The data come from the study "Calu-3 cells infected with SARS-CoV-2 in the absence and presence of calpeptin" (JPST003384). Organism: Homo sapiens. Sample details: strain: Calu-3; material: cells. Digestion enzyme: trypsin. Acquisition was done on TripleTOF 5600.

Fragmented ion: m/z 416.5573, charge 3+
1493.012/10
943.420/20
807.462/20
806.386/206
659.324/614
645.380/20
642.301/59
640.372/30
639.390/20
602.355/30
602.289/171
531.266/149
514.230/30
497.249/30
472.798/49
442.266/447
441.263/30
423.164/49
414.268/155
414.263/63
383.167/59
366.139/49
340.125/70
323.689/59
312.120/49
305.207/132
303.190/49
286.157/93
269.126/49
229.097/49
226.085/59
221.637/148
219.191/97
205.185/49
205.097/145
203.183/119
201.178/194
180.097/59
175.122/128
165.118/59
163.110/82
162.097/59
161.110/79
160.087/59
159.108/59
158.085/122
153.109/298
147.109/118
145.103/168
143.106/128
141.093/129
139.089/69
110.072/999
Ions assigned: 110.07 immonium H, 205.10 internal FG, 221.64 b(1) 2+, 323.69 b(3) 2+, 442.27 b(1), 514.23 y(5)-NH3, 531.27 y(5), 602.29 y(6), 642.30 y(7)-NH3, 659.32 y(7), 806.39 y(8)
Interpretation: (+304.21)-HFGAGGNQR (95%)
Formula: C46[13C]7H82N19[15N]O15; Error: +2.2 ppm; Bonds covered: 4 of 8; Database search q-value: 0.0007; Stretches of unproven order: G5-R9